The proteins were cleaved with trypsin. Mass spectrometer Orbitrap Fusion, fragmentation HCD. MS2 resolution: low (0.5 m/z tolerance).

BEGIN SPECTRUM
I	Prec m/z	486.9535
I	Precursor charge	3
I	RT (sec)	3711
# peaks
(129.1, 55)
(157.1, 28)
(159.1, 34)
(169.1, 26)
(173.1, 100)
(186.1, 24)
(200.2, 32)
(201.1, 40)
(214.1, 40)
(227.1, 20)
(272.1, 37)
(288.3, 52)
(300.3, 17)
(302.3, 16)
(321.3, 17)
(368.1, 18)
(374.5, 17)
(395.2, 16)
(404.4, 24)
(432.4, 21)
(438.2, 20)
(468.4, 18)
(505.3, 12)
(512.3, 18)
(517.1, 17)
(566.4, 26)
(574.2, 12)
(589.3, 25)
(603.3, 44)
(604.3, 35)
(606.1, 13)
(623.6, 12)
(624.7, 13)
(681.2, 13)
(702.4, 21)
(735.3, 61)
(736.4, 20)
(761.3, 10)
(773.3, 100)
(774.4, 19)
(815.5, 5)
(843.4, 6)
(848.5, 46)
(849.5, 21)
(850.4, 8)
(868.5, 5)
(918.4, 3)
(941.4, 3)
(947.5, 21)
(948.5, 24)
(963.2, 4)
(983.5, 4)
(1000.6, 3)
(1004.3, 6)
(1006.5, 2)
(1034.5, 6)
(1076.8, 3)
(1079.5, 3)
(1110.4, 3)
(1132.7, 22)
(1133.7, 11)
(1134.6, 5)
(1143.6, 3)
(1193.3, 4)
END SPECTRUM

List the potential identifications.
1. VNIGQVIMSIRTK (0.99)

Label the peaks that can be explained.
404.4 -> y3+ | 517.1 -> y4+ | 735.3 -> y6+ | 368.1 -> y6++ | 848.5 -> y7+ | 947.5 -> y8+ | 1132.7 -> y10+ | 623.6 -> y11++ | 214.1 -> b2+ | 512.3 -> b5+ | 129.1 -> y1-H2O+ | 186.1 -> a2+ | 736.4 -> y6+ 13C | 849.5 -> y7+ 13C | 1133.7 -> y10+ 13C

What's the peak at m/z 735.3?
m/z 735.3 is due to y6+, that is, the last 6 residues (MSIRTK), charge 1+.

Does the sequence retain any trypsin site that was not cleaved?
1: after R11.

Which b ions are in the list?
b2 and b5.